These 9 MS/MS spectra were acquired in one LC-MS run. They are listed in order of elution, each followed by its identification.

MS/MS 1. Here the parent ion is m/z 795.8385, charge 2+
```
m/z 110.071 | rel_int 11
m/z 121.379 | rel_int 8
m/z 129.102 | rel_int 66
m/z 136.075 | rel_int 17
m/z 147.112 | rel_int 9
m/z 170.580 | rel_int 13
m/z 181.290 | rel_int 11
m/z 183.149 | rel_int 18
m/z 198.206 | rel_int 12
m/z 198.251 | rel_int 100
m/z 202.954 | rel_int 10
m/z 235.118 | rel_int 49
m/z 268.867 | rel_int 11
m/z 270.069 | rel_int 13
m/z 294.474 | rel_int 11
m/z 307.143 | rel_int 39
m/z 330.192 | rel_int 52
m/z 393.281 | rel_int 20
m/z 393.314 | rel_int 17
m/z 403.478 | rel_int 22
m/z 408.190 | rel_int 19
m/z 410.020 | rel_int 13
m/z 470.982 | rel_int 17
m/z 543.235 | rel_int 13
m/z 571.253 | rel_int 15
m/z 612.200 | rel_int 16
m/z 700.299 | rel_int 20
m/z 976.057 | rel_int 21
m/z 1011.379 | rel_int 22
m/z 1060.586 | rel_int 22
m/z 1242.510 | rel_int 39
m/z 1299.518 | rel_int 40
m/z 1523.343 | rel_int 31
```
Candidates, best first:
- KVTM[Oxidation]NDDAEYTC[Carbamidomethyl]K (prob. 0.90)
Elemental formula: C64H103N17O26S2
Error: -4.8 ppm
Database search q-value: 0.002
Measured neutral mass: 1589.662 Da
Peaks accounted for: y1-H2O+ 129.102 | imm(Y) 136.075 | y1+ 147.112 | y2+ 307.143 | y3+ 408.190 | y4+ 571.253 | y5+ 700.299 | y11-CH4SO+ 1299.518

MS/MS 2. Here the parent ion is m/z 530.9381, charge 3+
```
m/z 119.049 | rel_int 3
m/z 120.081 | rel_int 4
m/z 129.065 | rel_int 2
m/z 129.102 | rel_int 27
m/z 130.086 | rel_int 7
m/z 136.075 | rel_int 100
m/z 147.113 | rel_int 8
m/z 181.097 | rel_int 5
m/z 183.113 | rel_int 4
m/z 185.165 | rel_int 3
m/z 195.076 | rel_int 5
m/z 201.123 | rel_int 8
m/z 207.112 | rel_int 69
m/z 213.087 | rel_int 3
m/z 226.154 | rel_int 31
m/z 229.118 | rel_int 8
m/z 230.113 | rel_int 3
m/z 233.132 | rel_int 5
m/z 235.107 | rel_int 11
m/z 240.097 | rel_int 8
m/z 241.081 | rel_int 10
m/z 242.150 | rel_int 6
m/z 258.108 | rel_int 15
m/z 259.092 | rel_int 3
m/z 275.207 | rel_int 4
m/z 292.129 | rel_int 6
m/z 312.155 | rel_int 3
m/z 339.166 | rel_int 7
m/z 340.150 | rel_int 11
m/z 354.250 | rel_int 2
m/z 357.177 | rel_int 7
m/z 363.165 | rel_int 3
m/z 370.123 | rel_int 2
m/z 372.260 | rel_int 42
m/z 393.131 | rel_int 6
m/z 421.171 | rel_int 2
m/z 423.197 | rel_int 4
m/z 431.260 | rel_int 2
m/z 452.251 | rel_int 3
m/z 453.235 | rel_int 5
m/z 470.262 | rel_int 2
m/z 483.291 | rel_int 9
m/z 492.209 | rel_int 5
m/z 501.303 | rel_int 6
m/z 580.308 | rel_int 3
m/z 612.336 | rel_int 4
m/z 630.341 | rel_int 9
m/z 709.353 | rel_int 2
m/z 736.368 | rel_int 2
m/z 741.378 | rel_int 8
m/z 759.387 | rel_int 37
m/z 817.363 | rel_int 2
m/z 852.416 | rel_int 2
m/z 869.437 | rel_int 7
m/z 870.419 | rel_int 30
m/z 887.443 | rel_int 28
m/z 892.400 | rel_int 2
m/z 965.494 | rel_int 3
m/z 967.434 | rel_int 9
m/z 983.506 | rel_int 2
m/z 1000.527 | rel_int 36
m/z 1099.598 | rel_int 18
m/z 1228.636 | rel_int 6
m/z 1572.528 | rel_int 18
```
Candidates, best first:
- AYQEVLQEEEPKK (prob. 0.99)
Elemental formula: C70H111N17O25
Error: -0.8 ppm
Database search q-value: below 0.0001
Measured neutral mass: 1589.792 Da
Peaks accounted for: y1-H2O+ 129.102 | y1-NH3+ 130.086 | imm(Y) 136.075 | y1+ 147.113 | internal EV-CO 201.123 | a2+ 207.112 | internal PK 226.154 | internal EV 229.118 | internal QE-CO 230.113 | b2+ 235.107 | internal QE-H2O 240.097 | internal EE-H2O 241.081 | y4-H2O++ 242.150 | internal QE 258.108 | internal EE 259.092 | y2+ 275.207 | internal YQ 292.129 | internal QEV-H2O 339.166 | y3-H2O+ 354.250 | internal QEV 357.177 | b3+ 363.165 | y3+ 372.260 | internal YQE 421.171 | internal QEVL 470.262 | y4-H2O+ 483.291 | b4+ 492.209 | y4+ 501.303 | y5-H2O+ 612.336 | y5+ 630.341 | y6-H2O+ 741.378 | y6+ 759.387 | y7-H2O+ 869.437 | y7-NH3+ 870.419 | y7+ 887.443 | y8-NH3+ 983.506 | y8+ 1000.527 | y9+ 1099.598 | y10+ 1228.636

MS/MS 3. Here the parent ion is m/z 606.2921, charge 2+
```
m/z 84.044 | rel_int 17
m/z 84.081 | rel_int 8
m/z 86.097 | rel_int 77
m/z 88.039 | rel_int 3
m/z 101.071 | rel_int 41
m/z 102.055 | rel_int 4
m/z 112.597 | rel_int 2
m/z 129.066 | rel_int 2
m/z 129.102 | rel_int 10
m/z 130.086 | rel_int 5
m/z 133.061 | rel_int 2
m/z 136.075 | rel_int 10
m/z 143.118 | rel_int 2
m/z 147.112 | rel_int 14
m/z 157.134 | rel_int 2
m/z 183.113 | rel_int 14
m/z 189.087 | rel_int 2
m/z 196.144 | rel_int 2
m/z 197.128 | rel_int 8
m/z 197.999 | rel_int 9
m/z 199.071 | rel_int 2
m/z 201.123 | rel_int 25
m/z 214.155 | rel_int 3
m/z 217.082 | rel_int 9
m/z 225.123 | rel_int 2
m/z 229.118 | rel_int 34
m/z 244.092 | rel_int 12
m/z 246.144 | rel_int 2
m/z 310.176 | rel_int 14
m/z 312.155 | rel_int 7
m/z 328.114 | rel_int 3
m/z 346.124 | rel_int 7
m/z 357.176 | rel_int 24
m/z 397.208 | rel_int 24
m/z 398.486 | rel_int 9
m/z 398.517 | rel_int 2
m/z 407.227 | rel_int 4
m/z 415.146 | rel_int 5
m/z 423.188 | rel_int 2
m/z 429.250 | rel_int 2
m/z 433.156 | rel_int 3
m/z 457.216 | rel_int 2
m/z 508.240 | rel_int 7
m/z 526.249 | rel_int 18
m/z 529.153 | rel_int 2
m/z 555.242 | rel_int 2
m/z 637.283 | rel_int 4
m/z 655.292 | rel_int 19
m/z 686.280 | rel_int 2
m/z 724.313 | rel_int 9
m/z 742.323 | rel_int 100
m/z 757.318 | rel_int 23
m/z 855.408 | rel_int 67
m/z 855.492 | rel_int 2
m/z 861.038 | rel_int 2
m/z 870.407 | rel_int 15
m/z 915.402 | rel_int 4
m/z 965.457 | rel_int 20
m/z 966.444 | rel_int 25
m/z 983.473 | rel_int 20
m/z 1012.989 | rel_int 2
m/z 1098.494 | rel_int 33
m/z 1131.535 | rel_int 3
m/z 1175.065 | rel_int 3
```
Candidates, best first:
- LDQLSEESYK (prob. 0.99)
Elemental formula: C52H82N12O21
Error: -1.7 ppm
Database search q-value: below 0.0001
Measured neutral mass: 1210.570 Da
Peaks accounted for: imm(E-H2O) 84.044 | imm(K-NH3) 84.081 | imm(L/I) 86.097 | imm(D) 88.039 | imm(Q) 101.071 | imm(E) 102.055 | y1-H2O+ 129.102 | y1-NH3+ 130.086 | imm(Y) 136.075 | y1+ 147.112 | internal SE-CO 189.087 | internal SE-H2O 199.071 | a2+ 201.123 | internal SE 217.082 | b2+ 229.118 | internal DQ 244.092 | y2+ 310.176 | internal SEE-H2O 328.114 | internal SEE 346.124 | b3+ 357.176 | y3+ 397.208 | internal SEES 433.156 | y4-H2O+ 508.240 | y4+ 526.249 | y5-H2O+ 637.283 | y5+ 655.292 | y6-H2O+ 724.313 | y6+ 742.323 | y7+ 855.408 | y8-H2O+ 965.457 | y8-NH3+ 966.444 | y8+ 983.473 | y9+ 1098.494

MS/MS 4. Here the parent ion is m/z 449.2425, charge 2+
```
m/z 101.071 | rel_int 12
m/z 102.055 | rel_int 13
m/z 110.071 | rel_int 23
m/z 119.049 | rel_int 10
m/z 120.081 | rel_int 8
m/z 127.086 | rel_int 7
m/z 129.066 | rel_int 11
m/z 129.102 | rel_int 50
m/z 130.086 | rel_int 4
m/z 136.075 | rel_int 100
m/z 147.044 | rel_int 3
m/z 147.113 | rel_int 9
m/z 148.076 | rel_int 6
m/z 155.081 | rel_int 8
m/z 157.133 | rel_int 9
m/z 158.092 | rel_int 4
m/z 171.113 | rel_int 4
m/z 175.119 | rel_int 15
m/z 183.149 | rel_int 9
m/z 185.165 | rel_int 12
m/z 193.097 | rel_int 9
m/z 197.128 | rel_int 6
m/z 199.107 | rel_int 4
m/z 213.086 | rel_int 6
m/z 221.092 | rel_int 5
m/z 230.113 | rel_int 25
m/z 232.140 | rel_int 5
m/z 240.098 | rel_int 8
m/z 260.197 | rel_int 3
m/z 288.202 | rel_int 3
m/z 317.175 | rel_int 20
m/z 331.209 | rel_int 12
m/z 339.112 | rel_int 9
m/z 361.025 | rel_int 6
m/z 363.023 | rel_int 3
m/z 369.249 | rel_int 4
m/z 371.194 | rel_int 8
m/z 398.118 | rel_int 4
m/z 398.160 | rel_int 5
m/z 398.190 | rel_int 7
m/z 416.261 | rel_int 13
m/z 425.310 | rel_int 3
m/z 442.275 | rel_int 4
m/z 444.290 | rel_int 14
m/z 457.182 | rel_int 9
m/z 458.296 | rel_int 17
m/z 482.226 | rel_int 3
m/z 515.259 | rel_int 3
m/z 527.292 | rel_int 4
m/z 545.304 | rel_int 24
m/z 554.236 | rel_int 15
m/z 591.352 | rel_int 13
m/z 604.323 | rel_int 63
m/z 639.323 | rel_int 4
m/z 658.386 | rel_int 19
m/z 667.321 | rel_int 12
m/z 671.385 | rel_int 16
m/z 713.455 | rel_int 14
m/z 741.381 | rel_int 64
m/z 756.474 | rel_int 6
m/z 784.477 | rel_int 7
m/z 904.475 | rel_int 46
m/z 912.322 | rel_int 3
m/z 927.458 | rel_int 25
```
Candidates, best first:
- [Gln->pyro-Glu]-QQLEQLR (prob. 0.90)
Elemental formula: C38H64N12O13
Error: -1.3 ppm
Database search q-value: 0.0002
Measured neutral mass: 896.470 Da
Peaks accounted for: imm(Q) 101.071 | imm(E) 102.055 | y1-NH3+ 158.092 | y1+ 175.119 | b2+ 240.098 | y2+ 288.202 | y3+ 416.261 | b4+ 482.226 | y4-H2O+ 527.292 | y4+ 545.304 | y5+ 658.386
Probably mixed in: YGPTWHC[Carbamidomethyl]IVGR (3+, m/z 449.22): b2+ 221.092 | y2+ 232.140 | y3+ 331.209 | y4+ 444.290 | y5+ 604.323 | y6+ 741.381 | y7+ 927.458

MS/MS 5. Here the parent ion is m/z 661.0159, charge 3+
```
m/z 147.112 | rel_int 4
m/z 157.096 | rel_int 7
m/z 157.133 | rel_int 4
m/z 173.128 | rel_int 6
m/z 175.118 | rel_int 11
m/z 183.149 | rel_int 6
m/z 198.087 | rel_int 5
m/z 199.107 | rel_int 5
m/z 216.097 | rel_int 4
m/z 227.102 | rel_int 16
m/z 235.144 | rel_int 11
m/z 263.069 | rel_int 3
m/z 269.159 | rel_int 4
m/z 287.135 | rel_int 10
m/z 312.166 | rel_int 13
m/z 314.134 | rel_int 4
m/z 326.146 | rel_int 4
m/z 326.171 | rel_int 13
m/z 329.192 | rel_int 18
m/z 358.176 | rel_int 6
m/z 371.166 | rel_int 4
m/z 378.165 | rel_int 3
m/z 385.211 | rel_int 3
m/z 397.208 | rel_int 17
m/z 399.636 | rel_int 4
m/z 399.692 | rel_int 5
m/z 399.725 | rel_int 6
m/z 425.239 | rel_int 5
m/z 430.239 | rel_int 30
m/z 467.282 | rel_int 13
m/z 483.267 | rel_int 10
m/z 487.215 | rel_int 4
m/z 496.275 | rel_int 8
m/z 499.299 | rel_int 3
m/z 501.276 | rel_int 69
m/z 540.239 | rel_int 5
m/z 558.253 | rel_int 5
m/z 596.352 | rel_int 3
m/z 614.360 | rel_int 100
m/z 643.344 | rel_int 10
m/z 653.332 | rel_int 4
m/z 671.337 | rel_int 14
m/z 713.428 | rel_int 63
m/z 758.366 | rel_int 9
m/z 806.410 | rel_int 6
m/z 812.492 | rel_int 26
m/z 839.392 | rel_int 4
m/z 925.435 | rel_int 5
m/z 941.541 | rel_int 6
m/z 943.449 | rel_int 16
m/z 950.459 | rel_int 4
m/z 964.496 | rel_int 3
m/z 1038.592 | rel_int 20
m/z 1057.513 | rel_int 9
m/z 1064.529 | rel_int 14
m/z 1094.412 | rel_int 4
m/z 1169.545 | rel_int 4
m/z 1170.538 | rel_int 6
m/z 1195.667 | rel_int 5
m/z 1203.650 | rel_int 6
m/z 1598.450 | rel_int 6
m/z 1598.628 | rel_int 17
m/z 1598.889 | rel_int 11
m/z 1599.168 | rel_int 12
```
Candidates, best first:
- TGQAEALGQSPEVVIATPGR (prob. 0.99)
Elemental formula: C84H141N25O30
Error: -0.9 ppm
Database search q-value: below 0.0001
Measured neutral mass: 1980.026 Da
Peaks accounted for: y1+ 175.118 | internal QS-H2O 198.087 | internal TP 199.107 | internal QS 216.097 | internal PE 227.102 | b3+ 287.135 | y3-NH3+ 312.166 | internal SPE 314.134 | internal PEV 326.171 | y3+ 329.192 | b4+ 358.176 | internal PEVV 425.239 | y4+ 430.239 | y5-H2O+ 483.267 | b5+ 487.215 | y5+ 501.276 | b6-H2O+ 540.239 | b6+ 558.253 | y6-H2O+ 596.352 | y6+ 614.360 | a7+ 643.344 | b7-H2O+ 653.332 | b7+ 671.337 | y7+ 713.428 | y8+ 812.492 | b9-NH3+ 839.392 | b10-H2O+ 925.435 | y9+ 941.541 | b10+ 943.449 | y10+ 1038.592 | b12+ 1169.545

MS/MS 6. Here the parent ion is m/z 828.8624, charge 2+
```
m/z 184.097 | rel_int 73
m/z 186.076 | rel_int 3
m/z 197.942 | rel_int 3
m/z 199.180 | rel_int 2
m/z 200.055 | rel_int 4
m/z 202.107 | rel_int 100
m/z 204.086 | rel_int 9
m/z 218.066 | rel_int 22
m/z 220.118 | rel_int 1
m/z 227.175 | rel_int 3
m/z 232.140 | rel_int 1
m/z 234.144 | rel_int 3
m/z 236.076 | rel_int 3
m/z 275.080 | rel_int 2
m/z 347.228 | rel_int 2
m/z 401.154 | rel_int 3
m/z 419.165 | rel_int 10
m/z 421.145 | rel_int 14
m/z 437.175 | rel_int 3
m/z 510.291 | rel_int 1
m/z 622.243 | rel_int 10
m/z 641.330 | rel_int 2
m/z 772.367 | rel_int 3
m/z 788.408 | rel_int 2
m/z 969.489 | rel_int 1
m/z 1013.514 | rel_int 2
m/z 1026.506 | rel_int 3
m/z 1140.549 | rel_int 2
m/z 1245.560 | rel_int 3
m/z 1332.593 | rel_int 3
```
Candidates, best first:
- NC[Carbamidomethyl]DQNGPVMMYISK (prob. 0.90)
Elemental formula: C68H109N19O23S3
Error: -0.2 ppm
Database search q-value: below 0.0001
Measured neutral mass: 1655.710 Da
Peaks accounted for: y2+ 234.144 | b2+ 275.080 | y3+ 347.228 | y4+ 510.291 | y5+ 641.330 | y6+ 772.367

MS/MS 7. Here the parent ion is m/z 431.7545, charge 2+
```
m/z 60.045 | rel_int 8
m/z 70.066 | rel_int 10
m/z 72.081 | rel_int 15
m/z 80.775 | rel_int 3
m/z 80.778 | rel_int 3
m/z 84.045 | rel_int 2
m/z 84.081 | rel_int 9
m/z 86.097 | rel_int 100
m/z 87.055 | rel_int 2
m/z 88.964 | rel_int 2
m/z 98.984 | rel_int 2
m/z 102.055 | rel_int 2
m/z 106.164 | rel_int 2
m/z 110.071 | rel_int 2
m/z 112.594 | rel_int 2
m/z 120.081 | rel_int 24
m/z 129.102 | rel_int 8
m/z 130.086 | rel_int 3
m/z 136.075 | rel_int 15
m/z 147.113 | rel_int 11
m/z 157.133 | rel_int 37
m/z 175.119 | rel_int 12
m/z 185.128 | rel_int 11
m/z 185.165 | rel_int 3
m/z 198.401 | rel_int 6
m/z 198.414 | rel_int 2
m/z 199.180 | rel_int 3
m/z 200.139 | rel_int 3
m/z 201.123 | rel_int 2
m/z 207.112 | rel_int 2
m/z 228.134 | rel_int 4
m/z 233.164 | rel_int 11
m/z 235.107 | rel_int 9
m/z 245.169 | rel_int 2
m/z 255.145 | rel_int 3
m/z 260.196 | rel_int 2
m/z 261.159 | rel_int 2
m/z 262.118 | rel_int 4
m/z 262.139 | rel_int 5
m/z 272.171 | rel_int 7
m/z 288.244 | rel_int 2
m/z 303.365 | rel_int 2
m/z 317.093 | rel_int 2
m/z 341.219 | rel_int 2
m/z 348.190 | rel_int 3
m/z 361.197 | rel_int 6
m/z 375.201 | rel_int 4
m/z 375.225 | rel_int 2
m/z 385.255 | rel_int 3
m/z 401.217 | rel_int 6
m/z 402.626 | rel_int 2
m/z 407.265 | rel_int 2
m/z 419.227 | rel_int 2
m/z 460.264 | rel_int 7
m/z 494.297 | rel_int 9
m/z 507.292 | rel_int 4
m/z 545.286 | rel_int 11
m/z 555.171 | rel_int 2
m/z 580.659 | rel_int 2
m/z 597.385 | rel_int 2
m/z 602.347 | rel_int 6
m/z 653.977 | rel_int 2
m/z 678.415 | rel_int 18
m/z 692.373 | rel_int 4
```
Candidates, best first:
- LFNLIDK (prob. 0.90)
Elemental formula: C41H67N9O11
Error: -1.8 ppm
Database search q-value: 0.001
Measured neutral mass: 861.494 Da
Peaks accounted for: imm(K-NH3) 84.081 | imm(L/I) 86.097 | imm(N) 87.055 | imm(F) 120.081 | y1-H2O+ 129.102 | y1-NH3+ 130.086 | y1+ 147.113 | a2+ 233.164 | b2+ 261.159 | y2+ 262.139 | internal NLI 341.219 | b3+ 375.201 | y3+ 375.225 | y5+ 602.347

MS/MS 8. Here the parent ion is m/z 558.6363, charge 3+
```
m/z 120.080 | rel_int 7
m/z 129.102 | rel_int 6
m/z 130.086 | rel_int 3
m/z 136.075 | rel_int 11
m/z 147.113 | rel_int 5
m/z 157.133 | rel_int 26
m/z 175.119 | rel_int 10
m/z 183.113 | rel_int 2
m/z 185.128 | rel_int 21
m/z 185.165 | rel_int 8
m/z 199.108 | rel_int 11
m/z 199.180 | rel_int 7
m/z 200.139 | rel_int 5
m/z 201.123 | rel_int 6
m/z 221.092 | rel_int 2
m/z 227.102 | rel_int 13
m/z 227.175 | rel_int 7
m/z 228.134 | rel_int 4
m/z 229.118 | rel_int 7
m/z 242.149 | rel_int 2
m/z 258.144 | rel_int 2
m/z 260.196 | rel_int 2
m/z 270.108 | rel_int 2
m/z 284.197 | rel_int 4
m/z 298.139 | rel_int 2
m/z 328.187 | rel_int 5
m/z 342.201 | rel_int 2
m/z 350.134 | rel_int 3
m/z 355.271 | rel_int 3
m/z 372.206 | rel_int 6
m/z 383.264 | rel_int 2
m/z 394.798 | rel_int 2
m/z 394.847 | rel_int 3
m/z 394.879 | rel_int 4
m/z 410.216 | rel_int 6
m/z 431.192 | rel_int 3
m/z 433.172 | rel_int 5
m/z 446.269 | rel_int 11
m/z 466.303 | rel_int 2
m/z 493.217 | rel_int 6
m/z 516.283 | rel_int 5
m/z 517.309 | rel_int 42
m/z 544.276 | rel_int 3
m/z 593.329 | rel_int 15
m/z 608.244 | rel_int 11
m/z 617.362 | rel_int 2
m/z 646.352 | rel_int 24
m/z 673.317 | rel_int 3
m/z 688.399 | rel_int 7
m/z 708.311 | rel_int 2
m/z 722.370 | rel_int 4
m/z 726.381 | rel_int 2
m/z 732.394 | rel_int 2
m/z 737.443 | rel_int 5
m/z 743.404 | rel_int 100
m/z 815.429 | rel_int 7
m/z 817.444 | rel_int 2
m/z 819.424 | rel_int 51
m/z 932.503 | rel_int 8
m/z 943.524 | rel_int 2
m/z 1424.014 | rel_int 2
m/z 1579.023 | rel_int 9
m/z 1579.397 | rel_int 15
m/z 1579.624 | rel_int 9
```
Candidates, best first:
- VIDLLSTDEATQQLK (prob. 0.90)
Elemental formula: C72H124N18O27
Error: -0.8 ppm
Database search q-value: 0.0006
Measured neutral mass: 1672.887 Da
Peaks accounted for: y1-H2O+ 129.102 | y1-NH3+ 130.086 | y1+ 147.113 | a2+ 185.165 | y2+ 260.196 | b3+ 328.187 | y5+ 617.362 | y6+ 688.399 | y13-H2O++ 722.370 | y7+ 817.444
Probably mixed in: LLGVYGETVPEAGLTR (3+, m/z 558.97): y1+ 175.119 | b2+ 227.175 | b3+ 284.197 | b4+ 383.264 | y4+ 446.269 | y5+ 517.309 | y6+ 646.352 | b7+ 732.394 | y7+ 743.404 | b9+ 932.503 | y9+ 943.524

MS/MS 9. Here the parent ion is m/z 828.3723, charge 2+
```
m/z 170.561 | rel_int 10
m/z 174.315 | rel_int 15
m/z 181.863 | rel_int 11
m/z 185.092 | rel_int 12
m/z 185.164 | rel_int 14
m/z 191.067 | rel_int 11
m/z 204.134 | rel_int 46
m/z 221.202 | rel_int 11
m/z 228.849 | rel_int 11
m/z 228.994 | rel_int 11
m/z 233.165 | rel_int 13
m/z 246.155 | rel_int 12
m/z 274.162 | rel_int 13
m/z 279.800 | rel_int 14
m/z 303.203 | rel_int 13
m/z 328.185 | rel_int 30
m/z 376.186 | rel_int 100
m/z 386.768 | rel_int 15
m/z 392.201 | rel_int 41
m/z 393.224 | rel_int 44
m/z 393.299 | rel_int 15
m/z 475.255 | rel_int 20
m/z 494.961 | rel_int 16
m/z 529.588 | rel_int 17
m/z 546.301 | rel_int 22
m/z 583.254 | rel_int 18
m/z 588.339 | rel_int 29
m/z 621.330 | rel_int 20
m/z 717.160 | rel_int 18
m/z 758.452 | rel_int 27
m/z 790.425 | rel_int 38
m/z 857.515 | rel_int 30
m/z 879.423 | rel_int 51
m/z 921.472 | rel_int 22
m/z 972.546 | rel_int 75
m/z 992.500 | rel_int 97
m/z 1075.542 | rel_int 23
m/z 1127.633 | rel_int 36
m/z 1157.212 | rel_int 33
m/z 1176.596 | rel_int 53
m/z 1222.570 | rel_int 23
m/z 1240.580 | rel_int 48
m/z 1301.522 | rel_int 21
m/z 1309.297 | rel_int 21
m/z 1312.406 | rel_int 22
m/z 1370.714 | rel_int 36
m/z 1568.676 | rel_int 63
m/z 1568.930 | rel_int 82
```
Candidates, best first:
- DNWTM[Oxidation]LEELDFAR (prob. 0.99)
Elemental formula: C72H106N18O25S
Error: +0.2 ppm
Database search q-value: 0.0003
Measured neutral mass: 1654.730 Da
Peaks accounted for: y2+ 246.155 | y3+ 393.224 | y5+ 621.330 | y7+ 879.423 | y8+ 992.500 | y9-CH4SO+ 1075.542 | y10-H2O+ 1222.570 | y10+ 1240.580
Probably mixed in: LFDLVVMPGGM[Oxidation]GGSNAMASSELVGK (3+, m/z 828.41): y2+ 204.134 | y3+ 303.203 | b3+ 376.186 | b5+ 588.339 | y8+ 790.425 | y9+ 921.472

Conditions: Taxon: Schistosoma mansoni. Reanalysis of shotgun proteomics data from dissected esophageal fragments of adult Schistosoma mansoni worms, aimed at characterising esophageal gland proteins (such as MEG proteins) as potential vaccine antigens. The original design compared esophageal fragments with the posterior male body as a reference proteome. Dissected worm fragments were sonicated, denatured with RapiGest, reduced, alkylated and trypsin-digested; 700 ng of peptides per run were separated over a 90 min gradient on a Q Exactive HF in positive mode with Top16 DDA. Conditions of this sample: material: esophageal fragment of adult worm; time: adult, 45 days after mouse infection. The digestion used trypsin. The mass spectrometer was Q Exactive HF.